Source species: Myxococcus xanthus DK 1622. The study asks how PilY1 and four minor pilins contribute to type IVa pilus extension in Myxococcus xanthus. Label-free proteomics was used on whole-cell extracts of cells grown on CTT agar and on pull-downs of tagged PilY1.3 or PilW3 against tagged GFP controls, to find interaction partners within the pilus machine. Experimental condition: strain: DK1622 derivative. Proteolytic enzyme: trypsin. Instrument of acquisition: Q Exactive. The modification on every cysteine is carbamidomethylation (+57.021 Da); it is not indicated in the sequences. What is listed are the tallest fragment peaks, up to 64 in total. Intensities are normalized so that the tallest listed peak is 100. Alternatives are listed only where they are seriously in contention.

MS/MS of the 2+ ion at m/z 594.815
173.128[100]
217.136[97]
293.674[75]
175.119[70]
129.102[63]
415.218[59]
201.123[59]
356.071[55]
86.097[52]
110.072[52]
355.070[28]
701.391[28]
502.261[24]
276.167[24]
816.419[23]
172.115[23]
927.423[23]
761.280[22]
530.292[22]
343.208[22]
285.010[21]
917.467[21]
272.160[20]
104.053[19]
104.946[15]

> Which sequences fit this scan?
SLATDAKPETR [almost certain, 99%]

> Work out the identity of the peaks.
ion	m/z
Imm-L/I	86.097
a_2	173.128
y_1	175.119
b_2	201.123
b_3	272.160
y_2	276.167
y_4	502.261
y_6	701.391
y_7	816.419
y_8	917.467

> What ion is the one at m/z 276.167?
The annotation at m/z 276.167 is y_2, which stands for the last 2 residues (TR), charge 1+.

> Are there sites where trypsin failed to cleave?
None.

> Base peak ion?
Ion a_2 is the peak at m/z 173.128: the first 2 residues (SL), charge 1+, minus CO.

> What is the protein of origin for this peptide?
WD domain G-beta repeat/PBS lyase HEAT-like repeat protein (MXAN_0142, Q1DFZ8), residues 2110 to 2120.